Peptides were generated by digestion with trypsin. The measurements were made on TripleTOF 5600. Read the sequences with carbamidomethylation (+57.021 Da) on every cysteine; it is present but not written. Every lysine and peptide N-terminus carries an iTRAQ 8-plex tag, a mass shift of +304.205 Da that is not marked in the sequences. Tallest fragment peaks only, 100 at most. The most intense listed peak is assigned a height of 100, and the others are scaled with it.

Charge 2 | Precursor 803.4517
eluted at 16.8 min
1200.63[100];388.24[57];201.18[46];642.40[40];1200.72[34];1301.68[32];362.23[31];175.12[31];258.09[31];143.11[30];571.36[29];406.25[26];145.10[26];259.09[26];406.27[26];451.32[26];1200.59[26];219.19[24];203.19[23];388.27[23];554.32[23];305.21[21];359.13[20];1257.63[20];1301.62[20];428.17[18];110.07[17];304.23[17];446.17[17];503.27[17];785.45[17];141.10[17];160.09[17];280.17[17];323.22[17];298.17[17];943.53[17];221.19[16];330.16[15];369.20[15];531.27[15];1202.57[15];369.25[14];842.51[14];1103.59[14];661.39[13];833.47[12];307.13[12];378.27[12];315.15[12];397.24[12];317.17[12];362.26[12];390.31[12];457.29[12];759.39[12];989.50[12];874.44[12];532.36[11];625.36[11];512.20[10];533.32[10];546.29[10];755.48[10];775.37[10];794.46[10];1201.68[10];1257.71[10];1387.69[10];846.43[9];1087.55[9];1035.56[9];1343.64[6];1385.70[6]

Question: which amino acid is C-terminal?
Arginine, i.e. R.

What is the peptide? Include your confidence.
TPCTSIAPSLVR
Confidence in the match: near certain

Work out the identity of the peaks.
y1 +R 175.12 | y5 571.36 | y6 +A 642.40 | y7 +I 755.48 | y8 +S 842.51 | y10 +CT 1103.59 | y11 +P 1200.63 | b7 1035.56 | y5-NH3 554.32 | y6-NH3 625.36 | a1 378.27 | prec-H2O++ 794.46 | internal-PSLV 397.24